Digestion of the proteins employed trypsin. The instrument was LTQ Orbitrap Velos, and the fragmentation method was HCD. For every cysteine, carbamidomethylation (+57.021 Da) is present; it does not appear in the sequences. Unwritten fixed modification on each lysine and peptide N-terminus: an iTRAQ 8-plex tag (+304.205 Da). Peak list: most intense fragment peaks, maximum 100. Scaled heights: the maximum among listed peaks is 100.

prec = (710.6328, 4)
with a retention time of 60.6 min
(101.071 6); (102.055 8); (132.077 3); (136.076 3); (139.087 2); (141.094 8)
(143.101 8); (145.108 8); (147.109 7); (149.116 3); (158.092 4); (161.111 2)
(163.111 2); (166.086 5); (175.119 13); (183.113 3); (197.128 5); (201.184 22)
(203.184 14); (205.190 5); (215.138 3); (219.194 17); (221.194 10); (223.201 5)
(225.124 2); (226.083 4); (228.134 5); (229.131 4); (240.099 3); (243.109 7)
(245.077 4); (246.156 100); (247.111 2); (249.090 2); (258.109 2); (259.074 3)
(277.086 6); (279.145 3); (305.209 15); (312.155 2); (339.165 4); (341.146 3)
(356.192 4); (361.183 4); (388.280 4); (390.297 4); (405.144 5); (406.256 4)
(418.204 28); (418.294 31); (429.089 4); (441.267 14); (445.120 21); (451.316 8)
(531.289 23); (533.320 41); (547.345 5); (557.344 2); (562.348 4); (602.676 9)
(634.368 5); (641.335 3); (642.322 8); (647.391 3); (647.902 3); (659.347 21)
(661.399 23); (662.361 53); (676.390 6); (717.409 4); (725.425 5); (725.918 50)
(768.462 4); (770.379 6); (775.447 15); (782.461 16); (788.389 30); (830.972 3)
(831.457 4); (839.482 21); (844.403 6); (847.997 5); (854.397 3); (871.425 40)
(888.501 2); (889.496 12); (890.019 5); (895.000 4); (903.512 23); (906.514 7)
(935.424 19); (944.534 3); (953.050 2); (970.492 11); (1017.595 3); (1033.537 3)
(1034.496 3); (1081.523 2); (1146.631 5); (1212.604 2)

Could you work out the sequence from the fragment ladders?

The precursor sits at m/z 710.6328 with charge 4+, so the neutral mass is 2838.502 Da.

The y series is read from the C-terminus and starts from water plus a proton (19.018):
y1 175.119: +156.101 = R
y2 246.156: +71.037 = A
y3 361.183: +115.027 = D
y4 418.204: +57.021 = G
y5 531.289: +113.085 = L/I
y6 659.347: +128.058 = Q
y7 788.389: +129.042 = E
y8 935.424: +147.035 = M(+15.99)
y9 1034.496: +99.072 = V
MH+ - last y ion: 1805.01 = an unresolved gap

Take a proton (1.007) as the start and read the b series from the N-terminus:
b1 418.294: +417.287 = L/I with the terminal +304.21
b2 533.320: +115.026 = D
b3 662.361: +129.041 = E
b4 775.447: +113.086 = L/I
b5 889.496: +114.049 = N

Between the cleavages of b 889.496 and y 1034.496, by the precursor mass: 916.52 = an unresolved gap

Putting the steps together: LDELN(916.52 Da)VM(ox)EQLGDAR. This is not a full sequence. Read L as L or I.

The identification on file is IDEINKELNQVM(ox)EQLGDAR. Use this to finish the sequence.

K(itraq8)ELNQ accounts for the 916.52 gap (calc. 916.528).
Whole peptide: calculated 2838.501 Da, measured 2838.502.

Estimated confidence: 99%
Peaks accounted for: 175.119 y1+ | 246.156 y2+ | 361.183 y3+ | 418.204 y4+ | 531.289 y5+ | 659.347 y6+ | 788.389 y7+ | 935.424 y8+ | 1034.496 y9+ | 418.294 b1+ | 533.320 b2+ | 662.361 b3+ | 775.447 b4+ | 889.496 b5+ | 661.399 b6++ | 725.918 b7++ | 782.461 b8++ | 839.482 b9++ | 903.512 b10++ | 953.050 b11++ | 158.092 y1-NH3+ | 229.131 y2-NH3+ | 641.335 y6-H2O+ | 642.322 y6-NH3+ | 770.379 y7-H2O+ | 871.425 y8-CH4SO+ | 970.492 y9-CH4SO+ | 1212.604 y11-CH4SO+ | 717.409 b7-NH3++ | 830.972 b9-NH3++ | 895.000 b10-NH3++ | 944.534 b11-NH3++ | 390.297 a1+ | 634.368 a3+ | 228.134 internal-IN | 240.099 internal-EQ-H2O | 243.109 internal-NQ | 245.077 internal-DE | 247.111 internal-VM(ox) | 249.090 internal-M(ox)E-CO | 258.109 internal-EQ | 259.074 internal-M(ox)E-H2O | 277.086 internal-M(ox)E | 356.192 internal-LNQ | 405.144 internal-M(ox)EQ | 547.345 internal-NK | 562.348 internal-KE | 676.390 internal-NKE | 101.071 imm. Q | 102.055 imm. E | 305.209 intact tag